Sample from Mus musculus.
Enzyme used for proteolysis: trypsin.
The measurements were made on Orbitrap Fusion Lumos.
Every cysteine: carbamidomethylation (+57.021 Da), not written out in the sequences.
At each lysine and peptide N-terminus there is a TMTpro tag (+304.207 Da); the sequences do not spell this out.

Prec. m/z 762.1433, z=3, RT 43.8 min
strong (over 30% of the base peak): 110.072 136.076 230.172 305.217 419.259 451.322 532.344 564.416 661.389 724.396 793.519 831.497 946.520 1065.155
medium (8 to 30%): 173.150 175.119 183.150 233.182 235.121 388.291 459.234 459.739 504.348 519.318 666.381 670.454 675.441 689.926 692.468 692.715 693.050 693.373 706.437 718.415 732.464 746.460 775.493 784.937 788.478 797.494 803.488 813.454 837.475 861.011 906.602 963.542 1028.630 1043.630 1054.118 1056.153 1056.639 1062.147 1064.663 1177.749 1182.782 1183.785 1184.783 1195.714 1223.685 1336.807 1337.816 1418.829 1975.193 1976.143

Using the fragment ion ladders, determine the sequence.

Precursor record: m/z 762.1433 | charge 3+ | neutral mass 2283.408 Da.

The y series goes from the C-terminus, and its starting value is water plus a proton (19.018):
y1 451.322: +432.304 = K(+304.21)
y2 564.416: +113.094 = L/I
y3 692.468: +128.052 = Q
y4 793.519: +101.051 = T
y5 906.602: +113.083 = L/I
Final y -> MH+: 1377.81 = an unread stretch

Take a proton (1.007) as the start and read the b series from the N-terminus:
b1 419.259: +418.252 = N with the terminal +304.21
b2 532.344: +113.085 = L/I
b3 661.389: +129.045 = E
b4 718.415: +57.026 = G
b5 831.497: +113.082 = L/I
b6 946.520: +115.023 = D

b 946.520 plus y 906.602 differs from the neutral mass plus two protons by 432.30 = K(+304.21)

The assignment is NIEGIDKLTQLK, and calculation gives its mass as 2283.398 Da. The ladders do not distinguish L from I.

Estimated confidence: secure
Labelled peaks: y1 = 451.322, b1 = 419.259, y4 = 793.519, b3 = 661.389, b6 = 946.520, y2 = 564.416, whole tag = 305.217, b2 = 532.344, b5 = 831.497, y3 = 692.468, y5 = 906.602, b4 = 718.415, b8(2+) = 746.460, a2 = 504.348, b10(2+) = 861.011, y3-NH3 = 675.441, y4-H2O = 775.493, b7(2+) = 689.926, b9-NH3(2+) = 788.478